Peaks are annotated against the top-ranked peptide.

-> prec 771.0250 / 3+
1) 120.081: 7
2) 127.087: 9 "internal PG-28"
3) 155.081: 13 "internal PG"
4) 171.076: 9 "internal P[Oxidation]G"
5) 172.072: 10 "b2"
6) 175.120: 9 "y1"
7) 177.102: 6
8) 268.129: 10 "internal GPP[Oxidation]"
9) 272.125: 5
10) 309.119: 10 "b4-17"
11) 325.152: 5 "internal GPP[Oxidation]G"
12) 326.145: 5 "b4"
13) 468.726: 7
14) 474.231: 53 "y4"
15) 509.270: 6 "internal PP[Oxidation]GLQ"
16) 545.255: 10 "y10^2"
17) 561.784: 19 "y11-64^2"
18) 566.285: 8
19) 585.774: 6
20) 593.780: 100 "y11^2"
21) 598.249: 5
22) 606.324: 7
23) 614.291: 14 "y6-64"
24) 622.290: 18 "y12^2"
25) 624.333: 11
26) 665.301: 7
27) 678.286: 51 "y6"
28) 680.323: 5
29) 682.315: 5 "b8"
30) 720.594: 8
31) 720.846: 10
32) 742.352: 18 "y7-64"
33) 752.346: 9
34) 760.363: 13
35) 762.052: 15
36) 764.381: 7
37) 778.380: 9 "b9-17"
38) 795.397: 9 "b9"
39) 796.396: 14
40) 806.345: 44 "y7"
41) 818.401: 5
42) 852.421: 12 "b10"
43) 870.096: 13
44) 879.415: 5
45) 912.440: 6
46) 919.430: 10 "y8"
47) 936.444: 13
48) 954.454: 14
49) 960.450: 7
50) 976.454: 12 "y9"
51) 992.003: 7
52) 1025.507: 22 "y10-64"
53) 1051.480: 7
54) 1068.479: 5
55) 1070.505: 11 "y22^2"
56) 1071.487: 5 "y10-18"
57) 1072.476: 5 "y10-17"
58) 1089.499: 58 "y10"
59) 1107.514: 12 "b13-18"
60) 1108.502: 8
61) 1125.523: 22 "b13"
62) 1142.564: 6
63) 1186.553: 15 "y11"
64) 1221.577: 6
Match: GNPGPTGTIGDTGPP[Oxidation]GLQGM[Oxidation]P[Oxidation]GER
Reliability: 75%

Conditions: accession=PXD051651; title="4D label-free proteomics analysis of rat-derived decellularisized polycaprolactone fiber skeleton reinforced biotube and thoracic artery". Sampled organism(s): Rattus norvegicus. Sample conditions: material: decellularized polycaprolactone fiber reinforced biotube. Enzyme used for proteolysis: trypsin. Spectra were acquired by HCD fragmentation; the instrument was Orbitrap Fusion.